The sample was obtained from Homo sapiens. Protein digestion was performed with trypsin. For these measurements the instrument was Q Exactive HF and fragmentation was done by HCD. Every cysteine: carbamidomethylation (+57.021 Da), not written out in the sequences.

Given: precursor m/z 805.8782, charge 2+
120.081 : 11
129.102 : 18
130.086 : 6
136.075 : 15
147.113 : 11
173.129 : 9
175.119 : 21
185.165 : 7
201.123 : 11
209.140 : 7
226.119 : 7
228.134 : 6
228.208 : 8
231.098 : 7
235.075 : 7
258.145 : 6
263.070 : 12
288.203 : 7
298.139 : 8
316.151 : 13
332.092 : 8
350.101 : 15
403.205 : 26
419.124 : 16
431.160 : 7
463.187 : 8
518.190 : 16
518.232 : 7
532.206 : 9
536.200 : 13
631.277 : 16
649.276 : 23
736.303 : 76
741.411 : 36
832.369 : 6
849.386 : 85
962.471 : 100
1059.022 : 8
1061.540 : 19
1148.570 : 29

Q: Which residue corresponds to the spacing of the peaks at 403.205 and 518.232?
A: A gap of 115.027 fits aspartate (D), residue mass 115.027.

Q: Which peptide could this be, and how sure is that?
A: ISDM[+15.9949]SVILSMDNNR (confident)

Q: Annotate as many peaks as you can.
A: 175.119 -> y1 | 403.205 -> y3 | 518.232 -> y4 | 736.303 -> y6 | 849.386 -> y7 | 1061.540 -> y9 | 1148.570 -> y10 | 201.123 -> b2 | 316.151 -> b3 | 463.187 -> b4 | 832.369 -> y7-NH3 | 298.139 -> b3-H2O | 532.206 -> b5-H2O | 631.277 -> b6-H2O | 173.129 -> a2 | 235.075 -> M[+15.9949]S internal | 263.070 -> DM[+15.9949] internal | 332.092 -> SDM[+15.9949]-H2O internal | 350.101 -> SDM[+15.9949] internal

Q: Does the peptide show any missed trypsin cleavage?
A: Count: 0.

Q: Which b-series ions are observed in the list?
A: b2, b3 and b4.